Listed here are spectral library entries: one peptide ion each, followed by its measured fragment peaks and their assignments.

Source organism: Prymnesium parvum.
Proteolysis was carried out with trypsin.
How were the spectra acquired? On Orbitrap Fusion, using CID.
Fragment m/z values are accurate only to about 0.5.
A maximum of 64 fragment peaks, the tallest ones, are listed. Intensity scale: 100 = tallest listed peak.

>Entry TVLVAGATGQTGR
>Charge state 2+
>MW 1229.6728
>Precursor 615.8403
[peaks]
747.4,100 <y8>
818.4,75 <y9>
518.3,75 <y5>
606.8,65 <p-H2O++>
484.3,49 <b5>
607.4,44
713.5,43 <b8>
314.2,30 <b3>
515.8,30 <y11++>
413.3,30 <b4>
748.4,30 <y8 isotope>
594.4,29 <b7-H2O>
819.4,26 <y9 isotope>
917.5,24 <y10>
466.4,23 <b5-H2O>
333.2,21 <y3>
461.2,20 <y4>
695.4,20 <b8-H2O>
690.4,19 <y7>
385.2,17 <a4>
541.3,15 <b6>
898.6,15 <b10>
519.2,13 <y5 isotope>
201.1,13 <b2>
1030.6,12 <y11>
714.4,11 <b8 isotope>
918.6,11 <y10 isotope>
516.4,11
232.2,10 <y2>
485.3,10 <b5 isotope>
583.9,8
999.6,8 <b11>
899.5,8
989.5,7
598.3,7
371.2,7
696.4,7 <b8-H2O isotope>
595.4,7 <b7-H2O isotope>
691.3,7 <y7 isotope>
575.3,6
1031.7,6 <y11 isotope>
456.3,6 <a5>
467.4,6 <b5-H2O isotope>
752.4,5 <b9-H2O>
523.4,5 <b6-H2O>
599.3,5
315.1,5
970.5,5
584.7,5
1000.6,5 <b11 isotope>
770.4,5 <b9>
677.4,4
729.4,4 <y8-H2O>
620.4,4
258.1,4
442.3,4
414.2,4 <b4 isotope>
747.0,4
800.5,4 <y9-H2O>
619.3,4 <y6>
395.3,4 <b4-H2O>
506.8,4
386.3,3
597.8,3
//
Assignment confidence: 0.99